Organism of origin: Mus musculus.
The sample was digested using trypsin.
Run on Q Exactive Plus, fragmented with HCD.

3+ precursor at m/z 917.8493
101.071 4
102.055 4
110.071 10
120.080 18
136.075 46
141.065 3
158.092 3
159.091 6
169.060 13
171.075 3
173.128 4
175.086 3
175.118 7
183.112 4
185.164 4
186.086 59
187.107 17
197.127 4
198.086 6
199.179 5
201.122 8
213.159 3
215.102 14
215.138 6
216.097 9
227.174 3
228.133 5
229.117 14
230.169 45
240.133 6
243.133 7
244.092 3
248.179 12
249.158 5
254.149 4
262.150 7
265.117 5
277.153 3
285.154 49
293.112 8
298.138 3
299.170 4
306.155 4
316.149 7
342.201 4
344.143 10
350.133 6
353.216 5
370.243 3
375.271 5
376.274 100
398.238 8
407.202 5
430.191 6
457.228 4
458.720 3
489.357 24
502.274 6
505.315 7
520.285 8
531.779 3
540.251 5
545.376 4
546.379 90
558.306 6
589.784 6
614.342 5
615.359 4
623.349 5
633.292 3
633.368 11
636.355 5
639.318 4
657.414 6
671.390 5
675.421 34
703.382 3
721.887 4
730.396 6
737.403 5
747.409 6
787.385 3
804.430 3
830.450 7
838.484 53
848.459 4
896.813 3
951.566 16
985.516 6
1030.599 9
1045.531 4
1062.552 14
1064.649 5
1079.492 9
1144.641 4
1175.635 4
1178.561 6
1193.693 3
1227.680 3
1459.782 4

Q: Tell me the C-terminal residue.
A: That is lysine (K).

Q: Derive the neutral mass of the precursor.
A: The calculation (m/z − 1.00728) × 3 returns 2750.526 Da.

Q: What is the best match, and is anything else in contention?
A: {"GQVLPAHTLLNTVDVELIYEGIK(tmt)": "secure, 99%"}

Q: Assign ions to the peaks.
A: 101.071 (imm. Q), 102.055 (imm. E), 110.071 (imm. H), 136.075 (imm. Y), 158.092 (a2), 169.060 (b2-NH3), 173.128 (TV-CO internal), 183.112 (TV-H2O internal), 185.164 (VL-CO internal), 186.086 (b2), 187.107 (VD-CO internal), 197.127 (TL-H2O internal), 198.086 (NT-H2O internal), 199.179 (LL-CO internal), 201.122 (TV internal), 213.159 (VL internal), 215.102 (VD internal), 215.138 (TL internal), 216.097 (NT internal), 227.174 (LL internal), 228.133 (QV internal), 229.117 (VE internal), 230.169 (tag ion), 243.133 (EL internal), 249.158 (IY-CO internal), 265.117 (YE-CO internal), 277.153 (IY internal), 285.154 (b3), 293.112 (YE internal), 298.138 (TVD-H2O internal), 306.155 (PAH internal), 316.149 (TVD internal), 342.201 (VEL internal), 344.143 (DVE internal), 350.133 (YEG internal), 370.243 (a4), 376.274 (y1), 398.238 (b4), 407.202 (PAHT internal), 430.191 (NTVD internal), 457.228 (DVEL internal), 489.357 (y2), 520.285 (PAHTL internal), 546.379 (y3), 614.342 (b12-H2O++), 623.349 (b12++), 633.368 (PAHTLL internal), 657.414 (y4-H2O), 675.421 (y4), 703.382 (b7), 721.887 (b14-NH3++), 730.396 (b14++), 804.430 (b8), 838.484 (y5), 951.566 (y6), 1030.599 (b10), 1064.649 (y7), 1144.641 (b11), 1193.693 (y8), 1227.680 (b12-H2O), 1459.782 (b14)